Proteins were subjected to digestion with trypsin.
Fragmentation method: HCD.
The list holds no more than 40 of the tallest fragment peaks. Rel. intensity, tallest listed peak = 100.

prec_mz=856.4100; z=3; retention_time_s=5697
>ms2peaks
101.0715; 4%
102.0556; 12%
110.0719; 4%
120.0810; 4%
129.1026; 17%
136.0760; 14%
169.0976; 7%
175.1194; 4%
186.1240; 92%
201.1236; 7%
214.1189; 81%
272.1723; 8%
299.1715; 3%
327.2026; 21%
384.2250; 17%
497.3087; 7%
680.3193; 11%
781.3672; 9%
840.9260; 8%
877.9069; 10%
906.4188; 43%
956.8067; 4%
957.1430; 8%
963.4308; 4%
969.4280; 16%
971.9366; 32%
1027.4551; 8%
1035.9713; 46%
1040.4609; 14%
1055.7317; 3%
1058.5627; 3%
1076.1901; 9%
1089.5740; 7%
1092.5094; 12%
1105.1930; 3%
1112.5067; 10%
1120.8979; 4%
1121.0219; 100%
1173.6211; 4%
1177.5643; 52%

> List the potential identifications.
NVIGLQMGTNRGASQAGMTGYGMPR
Match probability: 0.90
Competing matches: none found

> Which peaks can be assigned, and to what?
101.0715 (immonium Q) | 136.0760 (immonium Y) | 175.1194 (y(1)) | 186.1240 (a(2)) | 214.1189 (b(2)) | 272.1723 (y(2)) | 299.1715 (internal-GLQ) | 327.2026 (b(3)) | 384.2250 (b(4)) | 497.3087 (b(5)) | 680.3193 (y(6)) | 781.3672 (y(7)) | 877.9069 (y(17)++) | 906.4188 (y(18)++) | 963.4308 (y(19)-NH3++) | 969.4280 (y(9)) | 971.9366 (y(19)++) | 1027.4551 (y(20)-NH3++) | 1035.9713 (y(20)++) | 1040.4609 (y(10)) | 1092.5094 (y(21)++) | 1112.5067 (y(22)-NH3++) | 1121.0219 (y(22)++) | 1177.5643 (y(23)++)

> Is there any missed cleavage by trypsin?
1 altogether: after R11.

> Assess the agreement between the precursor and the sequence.
Using the theoretical m/z of 856.4140, one obtains an error of -4.7 ppm.